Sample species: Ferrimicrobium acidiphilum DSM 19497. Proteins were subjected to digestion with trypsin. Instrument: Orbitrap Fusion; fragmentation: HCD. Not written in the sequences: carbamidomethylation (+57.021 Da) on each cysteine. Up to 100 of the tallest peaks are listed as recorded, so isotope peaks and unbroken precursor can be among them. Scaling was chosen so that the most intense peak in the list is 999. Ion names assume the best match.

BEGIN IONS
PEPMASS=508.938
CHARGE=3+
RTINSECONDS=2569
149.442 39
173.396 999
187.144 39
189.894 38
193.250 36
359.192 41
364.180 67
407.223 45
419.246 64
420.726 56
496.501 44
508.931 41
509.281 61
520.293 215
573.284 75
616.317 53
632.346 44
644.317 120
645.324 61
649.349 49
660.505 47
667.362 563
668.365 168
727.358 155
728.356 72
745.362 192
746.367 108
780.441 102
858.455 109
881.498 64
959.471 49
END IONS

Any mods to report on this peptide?
Yes. Modification list: deamidation on N3.

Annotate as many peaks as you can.
419.246: y3, 520.293: y4, 667.362: y5, 780.441: y6, 881.498: y7, 573.284: b5, 644.317: b6, 745.362: b7, 858.455: b8, 649.349: y5-H2O, 727.358: b7-H2O, 364.180: b7-H2O^2, 420.726: b8-H2O^2, 645.324: b6 isotope, 668.365: y5 isotope, 728.356: b7-H2O isotope, 746.367: b7 isotope

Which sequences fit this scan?
GRN[Deamidated]PFATLFTIMR
Probability: 95%

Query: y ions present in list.
y3, y4, y5, y6 and y7.

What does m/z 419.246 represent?
Peak at m/z 419.246, assigned y3: the last 3 residues (IMR), charge 1+.